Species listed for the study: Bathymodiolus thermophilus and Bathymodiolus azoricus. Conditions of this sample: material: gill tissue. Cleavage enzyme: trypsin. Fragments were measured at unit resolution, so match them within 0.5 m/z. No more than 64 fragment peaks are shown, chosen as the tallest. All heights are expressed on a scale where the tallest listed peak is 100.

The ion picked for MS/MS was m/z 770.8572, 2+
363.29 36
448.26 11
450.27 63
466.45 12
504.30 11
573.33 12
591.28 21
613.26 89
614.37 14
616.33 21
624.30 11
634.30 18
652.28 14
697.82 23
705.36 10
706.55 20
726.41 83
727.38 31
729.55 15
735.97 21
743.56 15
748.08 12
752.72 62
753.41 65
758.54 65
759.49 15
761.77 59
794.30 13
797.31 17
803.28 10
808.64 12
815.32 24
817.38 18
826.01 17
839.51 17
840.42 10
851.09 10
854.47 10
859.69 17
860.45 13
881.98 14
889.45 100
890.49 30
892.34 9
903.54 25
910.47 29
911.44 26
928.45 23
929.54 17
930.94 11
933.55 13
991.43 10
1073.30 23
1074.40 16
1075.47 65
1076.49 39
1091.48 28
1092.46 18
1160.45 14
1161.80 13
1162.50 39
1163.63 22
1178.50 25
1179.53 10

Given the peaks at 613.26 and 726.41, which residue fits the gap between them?
Observed 113.15, residue mass 113.08, matched to leucine or isoleucine (L/I).

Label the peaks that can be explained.
363.29 y(3) +STR
450.27 y(4) +S
613.26 y(5) +Y
726.41 y(6) +L
889.45 y(7) +Y
1075.47 y(8) +W
1162.50 y(9) +S
652.28 b(6)
815.32 b(7) +Y
928.45 b(8) +L
1091.48 b(9) +Y
1178.50 b(10) +S
448.26 b(5)-H2O
634.30 b(6)-H2O
797.31 b(7)-H2O
910.47 b(8)-H2O
1160.45 b(10)-H2O
624.30 a(6)
761.77 precursor-H2O^2
614.37 y(5) M+1
727.38 y(6) M+1
890.49 y(7) M+1
929.54 b(8) M+1
1076.49 y(8) M+1
1092.46 b(9) M+1
1163.63 y(9) M+1
1179.53 b(10) M+1

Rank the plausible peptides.
1) GASYSWYLYSSTR 99%

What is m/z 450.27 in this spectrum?
m/z 450.27 corresponds to y(4), i.e. the last 4 residues (SSTR), charge 1+.